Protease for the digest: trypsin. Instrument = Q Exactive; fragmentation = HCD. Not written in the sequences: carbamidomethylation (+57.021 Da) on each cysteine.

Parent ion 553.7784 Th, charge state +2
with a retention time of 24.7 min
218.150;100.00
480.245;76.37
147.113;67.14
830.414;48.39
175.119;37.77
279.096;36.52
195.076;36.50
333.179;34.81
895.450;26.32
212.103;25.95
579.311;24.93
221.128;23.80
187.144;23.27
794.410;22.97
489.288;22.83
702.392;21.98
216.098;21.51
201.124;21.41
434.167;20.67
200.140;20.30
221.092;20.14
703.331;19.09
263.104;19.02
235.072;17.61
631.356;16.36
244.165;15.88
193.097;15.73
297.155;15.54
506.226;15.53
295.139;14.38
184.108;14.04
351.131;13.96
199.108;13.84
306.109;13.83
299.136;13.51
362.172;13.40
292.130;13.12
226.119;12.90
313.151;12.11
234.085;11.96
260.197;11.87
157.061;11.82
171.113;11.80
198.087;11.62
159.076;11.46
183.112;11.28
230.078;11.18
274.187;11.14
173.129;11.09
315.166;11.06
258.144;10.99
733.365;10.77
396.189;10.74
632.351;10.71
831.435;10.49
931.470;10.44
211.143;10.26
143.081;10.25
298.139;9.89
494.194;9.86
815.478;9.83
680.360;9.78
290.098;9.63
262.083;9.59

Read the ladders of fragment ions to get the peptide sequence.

Converting the precursor at m/z 553.7784 (2+) to neutral mass gives 1105.542 Da.

Here is the y series, read from the C-terminus and starting from water plus a proton (19.018):
y1 147.113: +128.095 = K
y2 218.150: +71.037 = A
y3 333.179: +115.029 = D
y4 480.245: +147.066 = F
y5 579.311: +99.066 = V
y6 680.360: +101.049 = T
y7 794.410: +114.050 = N
y8 895.450: +101.040 = T
Last y ion to MH+: 211.10 = a gap (could be N + P, in either order)

b ions read from the N-terminal end; the starting point is a proton (1.007):
b2 212.103: +211.096 = a gap (could be N + P, in either order)
b3 313.151: +101.048 = T

Result: [gap 211.096]TNTVFDAK, incomplete where a mass is shown.

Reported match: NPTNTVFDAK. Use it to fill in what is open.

- NP: calculated 211.096, observed 211.096
Calculated mass 1105.540 Da; observed 1105.542 Da.

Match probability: 99%
Peaks accounted for:
218.150: y2
480.245: y4
147.113: y1
195.076: b2-NH3
333.179: y3
895.450: y8
212.103: b2
579.311: y5
794.410: y7
201.124: y2-NH3
200.140: y2-H2O
295.139: b3-H2O
184.108: a2
362.172: VFD internal
313.151: b3
315.166: y3-H2O
680.360: y6